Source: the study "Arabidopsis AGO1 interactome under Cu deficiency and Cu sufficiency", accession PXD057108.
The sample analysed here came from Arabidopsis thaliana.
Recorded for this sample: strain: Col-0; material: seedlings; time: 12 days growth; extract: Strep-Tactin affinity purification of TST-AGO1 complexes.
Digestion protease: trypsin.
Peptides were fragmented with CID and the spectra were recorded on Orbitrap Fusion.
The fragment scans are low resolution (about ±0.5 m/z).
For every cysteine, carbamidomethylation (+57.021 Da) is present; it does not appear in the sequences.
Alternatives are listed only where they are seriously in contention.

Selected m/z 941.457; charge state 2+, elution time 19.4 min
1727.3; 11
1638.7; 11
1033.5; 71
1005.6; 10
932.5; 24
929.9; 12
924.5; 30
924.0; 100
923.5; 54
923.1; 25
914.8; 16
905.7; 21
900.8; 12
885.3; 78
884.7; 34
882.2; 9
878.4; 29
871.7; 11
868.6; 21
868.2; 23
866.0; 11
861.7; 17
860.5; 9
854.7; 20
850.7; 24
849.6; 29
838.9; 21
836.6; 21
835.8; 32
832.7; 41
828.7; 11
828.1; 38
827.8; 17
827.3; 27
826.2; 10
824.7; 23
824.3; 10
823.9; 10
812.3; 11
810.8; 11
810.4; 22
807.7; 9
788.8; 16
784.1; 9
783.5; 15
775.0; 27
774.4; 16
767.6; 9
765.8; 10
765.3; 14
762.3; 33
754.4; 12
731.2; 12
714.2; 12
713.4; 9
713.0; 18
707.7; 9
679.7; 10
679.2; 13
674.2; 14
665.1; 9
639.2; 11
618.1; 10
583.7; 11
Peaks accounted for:
y7	665.1
y9 +PS	849.6
y16	1638.7
b5	639.2
b9	1033.5
b6-NH3	679.2
b8-H2O	878.4
b17++ or a8	868.6
precursor-H2O++	932.5
Top hit: RSHEEGVTHPSSSSSVAK
How sure: fairly confident
Chemical formula: C76H124N26O30
Calculated monoisotopic mass: 1880.8977 Da
Bond coverage: 4 of 17
Stretches of unproven order: R1-S2, H3-E5, G6-H9, P10-S11, S12-K18